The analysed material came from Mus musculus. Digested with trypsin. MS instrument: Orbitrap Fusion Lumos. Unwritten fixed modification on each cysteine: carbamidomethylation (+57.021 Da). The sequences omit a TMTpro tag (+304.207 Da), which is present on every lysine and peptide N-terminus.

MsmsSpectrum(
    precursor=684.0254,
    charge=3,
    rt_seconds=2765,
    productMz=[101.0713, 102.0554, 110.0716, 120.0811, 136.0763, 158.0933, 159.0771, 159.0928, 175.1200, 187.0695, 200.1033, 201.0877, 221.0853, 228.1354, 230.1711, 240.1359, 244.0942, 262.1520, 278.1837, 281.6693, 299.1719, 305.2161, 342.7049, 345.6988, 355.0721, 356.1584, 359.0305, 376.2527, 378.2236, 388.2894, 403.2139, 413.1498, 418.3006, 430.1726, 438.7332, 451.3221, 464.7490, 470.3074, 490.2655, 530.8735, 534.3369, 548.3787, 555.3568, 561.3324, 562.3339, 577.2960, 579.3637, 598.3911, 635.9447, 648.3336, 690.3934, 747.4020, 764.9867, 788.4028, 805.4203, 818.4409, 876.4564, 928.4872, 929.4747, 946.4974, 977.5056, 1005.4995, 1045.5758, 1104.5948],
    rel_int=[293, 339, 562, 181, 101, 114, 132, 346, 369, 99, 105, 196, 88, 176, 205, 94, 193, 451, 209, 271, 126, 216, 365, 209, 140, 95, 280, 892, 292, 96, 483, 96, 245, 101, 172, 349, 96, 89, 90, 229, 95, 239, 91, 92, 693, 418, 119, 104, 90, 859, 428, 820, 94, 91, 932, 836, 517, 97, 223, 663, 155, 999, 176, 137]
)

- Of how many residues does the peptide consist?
  Peptide length = 16 residues.

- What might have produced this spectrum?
  AWQDAEVQAVASVESR (high, 99%)

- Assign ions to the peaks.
  101.0713 [immonium Q]; 102.0554 [immonium E]; 158.0933 [y1-NH3]; 159.0771 [int. AS]; 159.0928 [immonium W]; 175.1200 [y1]; 200.1033 [int. QA]; 201.0877 [int. AE]; 228.1354 [int. VQ]; 244.0942 [int. QD]; 262.1520 [y2]; 299.1719 [int. VQA]; 305.2161 [cleaved tag]; 376.2527 [b1]; 430.1726 [int. WQD]; 464.7490 [y9-H2O++]; 490.2655 [y4]; 534.3369 [a2]; 562.3339 [b2]; 577.2960 [y5]; 648.3336 [y6]; 690.3934 [b3]; 747.4020 [y7]; 805.4203 [b4]; 818.4409 [y8]; 876.4564 [b5]; 928.4872 [y9-H2O]; 929.4747 [y9-NH3]; 946.4974 [y9]; 977.5056 [a6]; 1005.4995 [b6]; 1045.5758 [y10]

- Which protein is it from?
  G protein-regulated inducer of neurite outgrowth 3 (Gprin3, Q8BWS5), residues 307 to 322.

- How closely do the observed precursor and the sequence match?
  The theoretical m/z is 684.0223, which gives an error of +4.5 ppm.

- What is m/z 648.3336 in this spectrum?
  The peak at m/z 648.3336 belongs to y6, i.e. the last 6 residues (ASVESR), charge 1+.

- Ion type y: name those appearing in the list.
  y1, y2, y4, y5, y6, y7, y8, y9 and y10.